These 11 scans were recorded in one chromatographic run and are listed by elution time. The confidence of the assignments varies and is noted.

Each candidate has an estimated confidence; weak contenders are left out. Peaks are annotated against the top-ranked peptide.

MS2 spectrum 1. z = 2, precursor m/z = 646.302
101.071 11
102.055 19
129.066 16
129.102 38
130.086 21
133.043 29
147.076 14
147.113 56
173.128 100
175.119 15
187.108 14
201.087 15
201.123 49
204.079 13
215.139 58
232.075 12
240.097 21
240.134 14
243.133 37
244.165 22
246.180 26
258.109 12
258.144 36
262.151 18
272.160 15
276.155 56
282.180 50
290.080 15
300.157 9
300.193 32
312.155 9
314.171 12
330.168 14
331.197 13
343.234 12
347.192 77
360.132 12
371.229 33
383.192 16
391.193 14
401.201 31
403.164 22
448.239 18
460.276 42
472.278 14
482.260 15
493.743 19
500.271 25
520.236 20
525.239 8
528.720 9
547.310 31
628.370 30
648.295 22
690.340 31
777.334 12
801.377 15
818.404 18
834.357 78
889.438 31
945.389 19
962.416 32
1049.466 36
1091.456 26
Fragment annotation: 147.11 -> y1 +K | 246.18 -> y2 +V | 448.24 -> y4 +SD | 690.34 -> y6 +NQ | 818.40 -> y7 +Q | 889.44 -> y8 +A | 1049.47 -> y9 +C[+57.0215] | 525.24 -> y9++ | 243.13 -> b2 +LE | 403.16 -> b3 +C[+57.0215] | 129.10 -> y1-H2O | 130.09 -> y1-NH3 | 801.38 -> y7-NH3 | 215.14 -> a2 | 360.13 -> int. C[+57.0215]AQ | 101.07 -> imm. Q | 102.06 -> imm. E | 133.04 -> imm. C(cam)
Peptide: LEC[+57.0215]AQNQSDVK (0.99)

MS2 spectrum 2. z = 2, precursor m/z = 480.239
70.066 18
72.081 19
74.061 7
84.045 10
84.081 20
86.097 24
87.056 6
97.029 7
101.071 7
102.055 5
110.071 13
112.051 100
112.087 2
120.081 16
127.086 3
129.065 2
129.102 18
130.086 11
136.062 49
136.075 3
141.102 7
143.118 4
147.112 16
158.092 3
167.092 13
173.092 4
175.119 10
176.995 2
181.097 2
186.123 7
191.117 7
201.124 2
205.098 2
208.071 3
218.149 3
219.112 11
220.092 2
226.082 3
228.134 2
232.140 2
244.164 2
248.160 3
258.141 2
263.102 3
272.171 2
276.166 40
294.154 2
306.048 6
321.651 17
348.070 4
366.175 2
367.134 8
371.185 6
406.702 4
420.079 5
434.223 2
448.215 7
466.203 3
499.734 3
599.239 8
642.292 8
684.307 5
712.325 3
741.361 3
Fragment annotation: 175.12 -> y1 +R | 276.17 -> y2 +T | 448.22 -> y4 +GD | 642.29 -> y5 +H[+57.0215] | 321.65 -> y5++ | 741.36 -> y6 +V | 371.19 -> y6++ | 406.70 -> y7++ +A | 219.11 -> b2 +FA | 684.31 -> b6 | 158.09 -> y1-NH3 | 191.12 -> a2 | 367.13 -> int. H[+57.0215]GD | 466.20 -> int. VH[+57.0215]GD | 72.08 -> imm. V | 74.06 -> imm. T | 110.07 -> imm. H | 112.09 -> imm. R-NH3 | 120.08 -> imm. F
Peptide: FAVH[+57.0215]GDTR (0.75) or anything else (0.25)

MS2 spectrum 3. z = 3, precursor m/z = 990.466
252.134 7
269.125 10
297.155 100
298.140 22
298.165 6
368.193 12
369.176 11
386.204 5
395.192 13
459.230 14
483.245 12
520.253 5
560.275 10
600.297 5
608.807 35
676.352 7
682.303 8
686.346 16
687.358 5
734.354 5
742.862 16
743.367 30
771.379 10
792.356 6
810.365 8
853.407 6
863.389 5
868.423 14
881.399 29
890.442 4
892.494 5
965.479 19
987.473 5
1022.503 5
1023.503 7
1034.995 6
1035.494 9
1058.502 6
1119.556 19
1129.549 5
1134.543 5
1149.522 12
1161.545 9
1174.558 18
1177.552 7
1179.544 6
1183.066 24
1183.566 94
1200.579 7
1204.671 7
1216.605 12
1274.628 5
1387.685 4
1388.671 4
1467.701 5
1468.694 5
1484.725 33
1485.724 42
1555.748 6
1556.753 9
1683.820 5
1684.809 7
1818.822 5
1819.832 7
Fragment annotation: 686.35 -> y8 | 987.47 -> y11 +ATE | 1058.50 -> y12 +A | 1129.55 -> y13 +A | 1200.58 -> y14 +A | 1035.00 -> y22++ | 386.20 -> y4-H2O | 1183.57 -> y14-NH3 | 1035.49 -> y22++ isotope
Peptide: EEPASGSAATPAAAEK[+57.0215]DEAAAATEPGAGAADK (0.15) or EEPASGSAATPAAAEKDE[+57.0215]AAAATEPGAGAADK (0.10) or anything else (0.75)

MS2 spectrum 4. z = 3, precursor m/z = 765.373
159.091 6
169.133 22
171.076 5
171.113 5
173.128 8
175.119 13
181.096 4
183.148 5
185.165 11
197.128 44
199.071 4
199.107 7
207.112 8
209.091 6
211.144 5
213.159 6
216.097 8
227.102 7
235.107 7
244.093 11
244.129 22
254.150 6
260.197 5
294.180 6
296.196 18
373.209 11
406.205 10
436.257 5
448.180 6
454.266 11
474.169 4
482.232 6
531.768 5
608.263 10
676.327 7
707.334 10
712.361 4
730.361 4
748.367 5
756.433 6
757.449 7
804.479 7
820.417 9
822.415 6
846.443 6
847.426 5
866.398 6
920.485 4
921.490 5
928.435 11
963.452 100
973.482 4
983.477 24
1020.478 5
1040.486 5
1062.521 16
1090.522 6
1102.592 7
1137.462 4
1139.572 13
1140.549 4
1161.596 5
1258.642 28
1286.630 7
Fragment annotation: 260.20 -> y2 +LK | 1090.52 -> y10 | 748.37 -> y13++ +YGK[+57.0215] | 928.44 -> y17++ | 227.10 -> b2 +EP | 209.09 -> b2-H2O | 199.11 -> a2
Peptide: EPIVGSTDYGK[+57.0215]DEDSAEALLK (0.35) or anything else (0.65)

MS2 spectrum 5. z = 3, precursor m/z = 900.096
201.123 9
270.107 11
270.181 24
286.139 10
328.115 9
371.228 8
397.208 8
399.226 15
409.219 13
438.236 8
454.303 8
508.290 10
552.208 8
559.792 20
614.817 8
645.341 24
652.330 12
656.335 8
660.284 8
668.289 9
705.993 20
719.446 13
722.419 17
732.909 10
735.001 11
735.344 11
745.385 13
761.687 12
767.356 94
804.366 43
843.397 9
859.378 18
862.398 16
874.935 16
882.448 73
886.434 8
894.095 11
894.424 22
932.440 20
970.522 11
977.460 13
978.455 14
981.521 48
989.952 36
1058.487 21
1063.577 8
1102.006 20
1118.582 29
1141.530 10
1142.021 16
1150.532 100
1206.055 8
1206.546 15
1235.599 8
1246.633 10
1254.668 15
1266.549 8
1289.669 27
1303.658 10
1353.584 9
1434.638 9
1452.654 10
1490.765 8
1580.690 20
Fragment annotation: 409.22 -> y3 +SFR | 508.29 -> y4 +V | 722.42 -> y6 +TI | 882.45 -> y7 +C[+57.0215] | 981.52 -> y8 +V | 1118.58 -> y9 +H | 559.79 -> y9++ | 1246.63 -> y10 +Q | 932.44 -> y15++ | 989.95 -> y16++ +D | 1058.49 -> y17++ +H | 1102.01 -> y18++ +S | 1150.53 -> y19++ +P | 843.40 -> y21+++ +VE | 862.40 -> y22+++ +G | 270.18 -> b3 +LGV | 399.23 -> b4 +E | 1266.55 -> b11 | 1353.58 -> b12 +S | 1452.65 -> b13 +V | 1580.69 -> b14 +Q | 859.38 -> b15++ +H | 614.82 -> y10-H2O++ | 1141.53 -> y19-H2O++ | 1142.02 -> y19-NH3++ | 1206.06 -> y20-H2O++ | 1206.55 -> y20-NH3++ | 668.29 -> b12-H2O++ | 1434.64 -> b13-H2O | 371.23 -> a4 | 894.10 -> precursor-H2O+++ | 894.42 -> precursor-NH3+++ | 286.14 -> int. GVE
Peptide: LGVEPSHDD[+57.0215]C[+57.0215]VSVQHVC[+57.0215]TIVSFR (0.35) or LGVEPSH[+57.0215]DDC[+57.0215]VSVQHVC[+57.0215]TIVSFR (0.05) or anything else (0.60)

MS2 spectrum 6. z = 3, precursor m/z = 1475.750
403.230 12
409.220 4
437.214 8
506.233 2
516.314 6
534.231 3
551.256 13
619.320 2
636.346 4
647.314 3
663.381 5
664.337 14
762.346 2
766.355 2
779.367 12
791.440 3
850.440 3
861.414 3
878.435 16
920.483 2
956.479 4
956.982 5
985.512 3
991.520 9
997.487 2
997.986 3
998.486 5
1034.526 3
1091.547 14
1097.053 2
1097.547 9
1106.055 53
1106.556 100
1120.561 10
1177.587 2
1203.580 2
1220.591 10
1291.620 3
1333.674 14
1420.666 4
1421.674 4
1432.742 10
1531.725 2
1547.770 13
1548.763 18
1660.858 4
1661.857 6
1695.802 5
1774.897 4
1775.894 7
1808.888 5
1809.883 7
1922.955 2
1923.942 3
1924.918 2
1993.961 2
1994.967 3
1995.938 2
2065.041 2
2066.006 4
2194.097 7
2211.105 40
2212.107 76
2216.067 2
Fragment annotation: none made
Peptide: none found

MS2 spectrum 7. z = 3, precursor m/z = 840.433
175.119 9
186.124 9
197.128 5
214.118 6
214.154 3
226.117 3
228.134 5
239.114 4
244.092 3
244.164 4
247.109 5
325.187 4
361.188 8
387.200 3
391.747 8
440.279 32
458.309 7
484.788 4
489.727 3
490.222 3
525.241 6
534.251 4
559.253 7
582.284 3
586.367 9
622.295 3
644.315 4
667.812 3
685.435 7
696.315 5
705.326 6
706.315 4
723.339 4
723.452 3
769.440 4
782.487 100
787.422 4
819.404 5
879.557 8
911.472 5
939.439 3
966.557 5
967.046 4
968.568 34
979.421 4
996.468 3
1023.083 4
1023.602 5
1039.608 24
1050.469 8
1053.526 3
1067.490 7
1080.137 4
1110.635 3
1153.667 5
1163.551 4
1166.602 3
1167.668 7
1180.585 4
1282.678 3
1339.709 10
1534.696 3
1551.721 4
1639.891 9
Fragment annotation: 175.12 -> y1 +R | 458.31 -> y4 +GLI | 586.37 -> y5 +Q | 685.44 -> y6 +V | 782.49 -> y7 +P | 391.75 -> y7++ | 968.57 -> y8 +W | 484.79 -> y8++ | 1039.61 -> y9 +A | 1110.64 -> y10 +A | 1167.67 -> y11 +G | 1282.68 -> y12 +D | 1339.71 -> y13 +G | 622.30 -> b5 | 723.34 -> b6 +T | 1067.49 -> b9 +IC[+57.0215]A | 534.25 -> b9++ | 1180.59 -> b10 +L | 705.33 -> b13++ +GDG | 1551.72 -> b15 +AA | 706.32 -> b6-NH3 | 819.40 -> b7-NH3 | 979.42 -> b8-NH3 | 489.73 -> b8-H2O++ | 490.22 -> b8-NH3++ | 1050.47 -> b9-NH3 | 525.24 -> b9-H2O++ | 1163.55 -> b10-NH3 | 582.28 -> b10-NH3++ | 667.81 -> b12-H2O++ | 696.32 -> b13-H2O++ | 1534.70 -> b15-NH3 | 214.15 -> a2 | 197.13 -> int. PV | 228.13 -> int. VQ | 244.09 -> int. DGA | 325.19 -> int. PVQ
Peptide: QIEGH[+57.0215]TIC[+57.0215]ALGDGAAWPVQGLIR (0.55) or [+57.0215]-QIEGHTIC[+57.0215]ALGDGAAWPVQGLIR (0.15) or QIE[+57.0215]GHTIC[+57.0215]ALGDGAAWPVQGLIR (0.05) or anything else (0.25)

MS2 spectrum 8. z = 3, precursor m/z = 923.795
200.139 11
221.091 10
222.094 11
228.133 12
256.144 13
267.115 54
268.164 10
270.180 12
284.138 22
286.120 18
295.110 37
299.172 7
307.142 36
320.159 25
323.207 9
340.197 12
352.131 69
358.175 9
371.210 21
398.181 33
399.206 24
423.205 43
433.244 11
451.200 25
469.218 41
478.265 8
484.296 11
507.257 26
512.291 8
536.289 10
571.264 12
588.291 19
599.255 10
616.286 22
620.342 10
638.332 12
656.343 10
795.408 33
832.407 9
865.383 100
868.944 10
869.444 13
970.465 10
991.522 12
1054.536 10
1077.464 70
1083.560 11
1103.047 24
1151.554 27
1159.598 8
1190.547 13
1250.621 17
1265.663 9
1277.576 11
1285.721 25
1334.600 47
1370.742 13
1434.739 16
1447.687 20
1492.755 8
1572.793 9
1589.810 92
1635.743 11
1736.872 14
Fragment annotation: 307.14 -> y2 +C[+57.0215]K | 507.26 -> y4 +SI | 620.34 -> y5 +L | 991.52 -> y9 | 1151.55 -> y10 +C[+57.0215] | 1250.62 -> y11 +V | 295.11 -> b2 +MY | 352.13 -> b3 +G | 451.20 -> b4 +V | 1572.79 -> y14-H2O | 267.12 -> a2 | 423.21 -> a4 | 270.18 -> int. GVL | 320.16 -> int. YGV | 398.18 -> int. PWN | 433.24 -> int. YGVL | 469.22 -> int. PWNA | 616.29 -> int. PWNAF
Peptide: MYGVLPWNAFPGK[+58.0055]VC[+57.0215]GSNLLSIC[+57.0215]K (0.35) or anything else (0.65)

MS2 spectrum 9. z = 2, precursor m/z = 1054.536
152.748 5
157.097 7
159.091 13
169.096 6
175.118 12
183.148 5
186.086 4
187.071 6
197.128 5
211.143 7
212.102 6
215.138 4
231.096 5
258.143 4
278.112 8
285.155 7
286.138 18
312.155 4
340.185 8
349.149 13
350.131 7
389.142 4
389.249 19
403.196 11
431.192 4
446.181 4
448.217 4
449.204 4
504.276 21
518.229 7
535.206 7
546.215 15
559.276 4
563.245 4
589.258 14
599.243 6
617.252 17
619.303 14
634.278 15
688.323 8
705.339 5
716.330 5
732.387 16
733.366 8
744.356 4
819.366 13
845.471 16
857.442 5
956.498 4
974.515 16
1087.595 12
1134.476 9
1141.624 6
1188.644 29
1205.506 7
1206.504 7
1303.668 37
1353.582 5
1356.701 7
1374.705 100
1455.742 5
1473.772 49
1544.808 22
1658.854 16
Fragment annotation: 175.12 -> y1 +R | 389.25 -> y3 +TI | 504.28 -> y4 +D | 619.30 -> y5 +N[+0.9840] | 732.39 -> y6 +I | 845.47 -> y7 +I | 974.52 -> y8 +E | 1087.60 -> y9 +L | 1188.64 -> y10 +T | 1303.67 -> y11 +D | 1374.71 -> y12 +A | 1473.77 -> y13 +V | 1544.81 -> y14 +A | 1658.85 -> y15 +N | 157.10 -> b2 +VG | 286.14 -> b3 +E | 449.20 -> b4 +Y | 563.25 -> b5 +N | 634.28 -> b6 +A | 956.50 -> y8-H2O | 1356.70 -> y12-H2O | 431.19 -> b4-H2O | 546.22 -> b5-NH3 | 617.25 -> b6-NH3 | 258.14 -> a3 | 186.09 -> int. NA | 187.07 -> int. GE | 197.13 -> int. TL-H2O | 215.14 -> int. TL | 278.11 -> int. YN | 285.16 -> int. NAV | 349.15 -> int. YNA | 350.13 -> int. GEY | 448.22 -> int. YNAV
Peptide: VGEYNAVADTLEIIN[+0.9840]DTIR with an M+1 precursor (0.90)

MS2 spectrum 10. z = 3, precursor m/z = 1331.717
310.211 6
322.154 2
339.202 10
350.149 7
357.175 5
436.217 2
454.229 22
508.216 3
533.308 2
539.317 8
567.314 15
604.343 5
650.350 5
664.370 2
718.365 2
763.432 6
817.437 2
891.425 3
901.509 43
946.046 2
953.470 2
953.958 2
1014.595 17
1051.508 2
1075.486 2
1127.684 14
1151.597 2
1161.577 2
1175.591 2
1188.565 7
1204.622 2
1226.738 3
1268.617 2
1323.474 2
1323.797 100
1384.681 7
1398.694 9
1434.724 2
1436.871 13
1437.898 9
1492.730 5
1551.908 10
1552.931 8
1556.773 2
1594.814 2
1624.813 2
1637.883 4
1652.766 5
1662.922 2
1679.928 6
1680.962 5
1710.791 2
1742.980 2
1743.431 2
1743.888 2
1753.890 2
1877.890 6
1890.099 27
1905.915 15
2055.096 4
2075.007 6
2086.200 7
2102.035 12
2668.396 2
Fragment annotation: 533.31 -> y5 | 604.34 -> y6 +A | 901.51 -> y9 +PSI | 1014.60 -> y10 +L | 1127.68 -> y11 +I | 1226.74 -> y12 +V | 1323.80 -> y13 +P | 1436.87 -> y14 +L | 1551.91 -> y15 +D | 1680.96 -> y16 +Q[+0.9840] | 946.05 -> y18++ +PL | 1637.88 -> y31++ | 1742.98 -> y33++ +PI | 350.15 -> b2 +YW | 508.22 -> b4 +GT | 718.37 -> b6 +PI | 1492.73 -> b13 | 1652.77 -> b14 +C[+57.0215] | 1905.92 -> b17 +GPV | 953.47 -> b17++ | 2102.04 -> b19 +PV | 1051.51 -> b19++ | 1594.81 -> b29++ | 1662.92 -> y16-H2O | 322.15 -> a2 | 310.21 -> int. PIV
Peptide: YWGTPIPIVHC[+57.0215]PAC[+57.0215]GPVPVPLQ[+0.9840]DLPVILPSIASLTGR with an M+1 precursor (0.50) or YWGTPIPIVHC[+57.0215]PAC[+57.0215]GPVPVPLQDLPVILPSIASLTGR with an M+2 precursor (0.40)

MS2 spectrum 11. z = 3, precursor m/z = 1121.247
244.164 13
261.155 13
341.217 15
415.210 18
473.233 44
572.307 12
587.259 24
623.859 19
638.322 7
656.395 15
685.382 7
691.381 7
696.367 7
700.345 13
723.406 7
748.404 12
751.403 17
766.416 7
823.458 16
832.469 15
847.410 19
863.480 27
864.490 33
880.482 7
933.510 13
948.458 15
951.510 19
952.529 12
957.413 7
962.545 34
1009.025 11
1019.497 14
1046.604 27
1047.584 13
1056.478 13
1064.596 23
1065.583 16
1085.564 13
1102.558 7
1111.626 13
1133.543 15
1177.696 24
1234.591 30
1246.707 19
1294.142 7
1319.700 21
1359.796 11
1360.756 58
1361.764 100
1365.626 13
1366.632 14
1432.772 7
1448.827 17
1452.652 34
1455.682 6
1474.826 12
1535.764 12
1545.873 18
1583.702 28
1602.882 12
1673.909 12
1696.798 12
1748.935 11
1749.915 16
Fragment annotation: 415.21 -> y3 +HMK | 587.26 -> y5 +GD | 700.35 -> y6 +I | 847.41 -> y7 +F | 948.46 -> y8 +T | 1019.50 -> y9 +A | 1133.54 -> y10 +N | 1234.59 -> y11 +T | 1365.63 -> y12 +M | 1452.65 -> y13 +S | 1583.70 -> y14 +M | 1696.80 -> y15 +L | 638.32 -> b6 | 751.40 -> b7 +L | 864.49 -> b8 +L | 951.51 -> b9 +S | 1064.60 -> b10 +I | 1177.70 -> b11 +I | 1448.83 -> b14 +SLA | 832.47 -> b16++ +NT | 1535.76 -> y28-H2O++ | 933.51 -> b9-H2O | 1046.60 -> b10-H2O | 1047.58 -> b10-NH3 | 1246.71 -> b12-H2O | 623.86 -> b12-H2O++ | 1359.80 -> b13-H2O | 1545.87 -> b15-NH3 | 823.46 -> b16-H2O++ | 244.16 -> a3 | 1366.63 -> y12 isotope
Peptide: AVTTQHLLSIISLANTLMSMTNATFIGDHMK with an M+2 precursor (0.99)

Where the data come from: The sample originates from Mus musculus. Sample conditions: genotype: wild type. Protein digestion was performed with trypsin. The instrument was Q Exactive Plus, and the fragmentation method was HCD.